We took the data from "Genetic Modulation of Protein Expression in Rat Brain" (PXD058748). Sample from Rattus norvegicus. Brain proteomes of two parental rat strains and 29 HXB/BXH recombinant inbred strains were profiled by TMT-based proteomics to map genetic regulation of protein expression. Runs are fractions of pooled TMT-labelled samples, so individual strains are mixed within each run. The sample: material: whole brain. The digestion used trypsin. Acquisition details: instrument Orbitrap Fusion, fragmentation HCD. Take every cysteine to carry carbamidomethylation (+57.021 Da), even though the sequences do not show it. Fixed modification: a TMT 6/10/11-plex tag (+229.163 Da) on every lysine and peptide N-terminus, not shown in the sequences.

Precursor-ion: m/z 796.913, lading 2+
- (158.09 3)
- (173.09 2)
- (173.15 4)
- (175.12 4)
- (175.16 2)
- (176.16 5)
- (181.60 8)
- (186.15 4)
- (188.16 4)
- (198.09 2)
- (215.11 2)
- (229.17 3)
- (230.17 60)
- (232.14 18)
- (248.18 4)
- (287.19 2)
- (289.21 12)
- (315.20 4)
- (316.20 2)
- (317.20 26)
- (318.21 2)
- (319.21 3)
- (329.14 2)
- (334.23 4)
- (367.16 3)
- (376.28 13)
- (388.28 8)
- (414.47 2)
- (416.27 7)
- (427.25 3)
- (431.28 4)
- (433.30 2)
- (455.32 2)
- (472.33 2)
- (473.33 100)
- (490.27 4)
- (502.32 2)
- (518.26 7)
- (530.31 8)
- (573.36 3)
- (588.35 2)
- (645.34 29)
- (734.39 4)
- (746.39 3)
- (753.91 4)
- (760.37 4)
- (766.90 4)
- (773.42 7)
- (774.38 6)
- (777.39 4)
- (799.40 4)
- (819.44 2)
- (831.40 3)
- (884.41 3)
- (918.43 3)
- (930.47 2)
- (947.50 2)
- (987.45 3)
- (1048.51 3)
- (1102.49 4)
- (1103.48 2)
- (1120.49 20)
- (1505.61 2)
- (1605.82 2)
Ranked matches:
1. SVNDEGSSDPK 0.99
Modifications: only the fixed ones
Elemental formula: C60[13C]8H111N15[15N]2O26
Monoisotopic mass: 1591.8095 Da
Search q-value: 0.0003
Protein: Arginine-glutamic acid dipeptide repeats protein (Rere, Q62901)
Protein positions: 691-701
Measured neutral mass: 1591.811 Da
Fragment assignments:
* 230.17 = cleaved tag
* 289.21 = a1
* 317.20 = b1
* 329.14 = int(VND)
* 376.28 = y1
* 388.28 = a2
* 416.27 = b2
* 455.32 = y2-H2O
* 473.33 = y2
* 502.32 = a3
* 530.31 = b3
* 588.35 = y3
* 645.34 = b4
* 746.39 = a5
* 774.38 = b5
* 819.44 = y6
* 831.40 = b6
* 918.43 = b7
* 930.47 = y7-H2O
* 987.45 = b8-H2O
* 1102.49 = b9-H2O
* 1103.48 = b9-NH3
* 1120.49 = b9